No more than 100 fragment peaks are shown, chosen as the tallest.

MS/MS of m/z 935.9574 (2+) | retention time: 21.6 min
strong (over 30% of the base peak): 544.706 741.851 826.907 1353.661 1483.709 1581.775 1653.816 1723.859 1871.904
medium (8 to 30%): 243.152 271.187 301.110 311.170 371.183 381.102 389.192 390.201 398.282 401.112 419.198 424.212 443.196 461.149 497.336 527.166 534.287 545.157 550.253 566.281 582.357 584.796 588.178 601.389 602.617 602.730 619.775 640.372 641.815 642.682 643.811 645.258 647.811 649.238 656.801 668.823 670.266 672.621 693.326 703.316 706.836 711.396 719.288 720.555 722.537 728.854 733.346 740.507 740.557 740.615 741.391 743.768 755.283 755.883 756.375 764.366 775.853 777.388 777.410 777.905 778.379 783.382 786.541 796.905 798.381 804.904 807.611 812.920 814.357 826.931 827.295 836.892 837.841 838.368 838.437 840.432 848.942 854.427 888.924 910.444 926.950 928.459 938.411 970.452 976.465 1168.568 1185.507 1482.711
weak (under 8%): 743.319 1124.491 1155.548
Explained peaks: b4 = 398.282 | b6 = 582.357 | b11(2+) = 584.796 | b12(2+) = 641.815 | b13-NH3(2+) = 668.823 | y7 = 703.316 | b7 = 711.396 | b14-NH3(2+) = 733.346 | b14(2+) = 741.851 | b16(2+) = 826.907 | y16(2+) = 836.892 | precursor-H2O(2+) = 926.950 | b11 = 1168.568 | b13 = 1353.661 | b14 = 1482.711 | b15 = 1581.775 | b17 = 1723.859
Peptide call: VVAKPSEQVDDNAEVAAE (confident, 99%)
Molecular formula: C78H127N21O32
Explained intensity: 25%
Species: Caulobacter vibrioides
Measured neutral mass: 1869.900 Da
Specificity: one end was not made by the enzyme

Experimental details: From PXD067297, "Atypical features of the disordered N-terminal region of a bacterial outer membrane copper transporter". This one is from Caulobacter vibrioides NA1000. Sample conditions: strain: NA1000; medium: PYE. Proteins were subjected to digestion with trypsin. Mass spectrometer: timsTOF Pro.